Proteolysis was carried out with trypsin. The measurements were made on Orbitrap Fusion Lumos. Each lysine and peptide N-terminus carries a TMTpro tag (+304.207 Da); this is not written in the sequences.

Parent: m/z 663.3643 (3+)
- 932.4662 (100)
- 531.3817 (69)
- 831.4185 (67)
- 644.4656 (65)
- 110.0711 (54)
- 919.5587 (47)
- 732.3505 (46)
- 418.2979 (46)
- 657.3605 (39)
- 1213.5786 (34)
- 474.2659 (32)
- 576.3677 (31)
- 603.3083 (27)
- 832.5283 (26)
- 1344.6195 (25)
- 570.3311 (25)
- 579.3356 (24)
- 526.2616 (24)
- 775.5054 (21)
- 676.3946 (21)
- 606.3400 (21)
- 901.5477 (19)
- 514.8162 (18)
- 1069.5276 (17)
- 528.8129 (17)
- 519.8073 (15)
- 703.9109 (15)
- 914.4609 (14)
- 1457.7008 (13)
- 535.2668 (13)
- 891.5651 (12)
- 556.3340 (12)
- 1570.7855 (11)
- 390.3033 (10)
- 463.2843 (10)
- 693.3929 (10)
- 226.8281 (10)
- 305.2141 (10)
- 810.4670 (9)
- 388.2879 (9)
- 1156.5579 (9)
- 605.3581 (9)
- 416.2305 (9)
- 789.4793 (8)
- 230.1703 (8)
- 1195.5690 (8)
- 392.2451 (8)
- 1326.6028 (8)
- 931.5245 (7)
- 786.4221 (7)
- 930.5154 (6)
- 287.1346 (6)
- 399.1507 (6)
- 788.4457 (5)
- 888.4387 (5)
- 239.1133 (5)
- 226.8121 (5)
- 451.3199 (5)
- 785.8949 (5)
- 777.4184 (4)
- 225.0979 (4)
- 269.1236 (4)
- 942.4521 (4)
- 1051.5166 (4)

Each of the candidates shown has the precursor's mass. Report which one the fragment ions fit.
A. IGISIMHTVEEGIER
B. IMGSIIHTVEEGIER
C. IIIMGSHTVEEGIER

(C)

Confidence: firm, 99%
Peak annotations: y4+ = 474.2659, y5+ = 603.3083, y6+ = 732.3505, y7+ = 831.4185, y8+ = 932.4662, y9+ = 1069.5276, y9++ = 535.2668, y10+ = 1156.5579, y11+ = 1213.5786, y12+ = 1344.6195, y13+ = 1457.7008, y14+ = 1570.7855, y14++ = 785.8949, b1+ = 418.2979, b2+ = 531.3817, b3+ = 644.4656, b4+ = 775.5054, b5+ = 832.5283, b6+ = 919.5587, b7++ = 528.8129, b8++ = 579.3356, b10++ = 693.3929, b12++ = 786.4221, y2-NH3+ = 287.1346, y8-H2O+ = 914.4609, y9-H2O+ = 1051.5166, y9-H2O++ = 526.2616, y11-H2O+ = 1195.5690, y12-H2O+ = 1326.6028, b6-H2O+ = 901.5477, b7-H2O++ = 519.8073, b8-H2O++ = 570.3311, b12-H2O++ = 777.4184, a1+ = 390.3033, a6+ = 891.5651, precursor-H2O+++ = 657.3605, int SH = 225.0979, int HT = 239.1133, immonium H = 110.0711, whole tag = 305.2141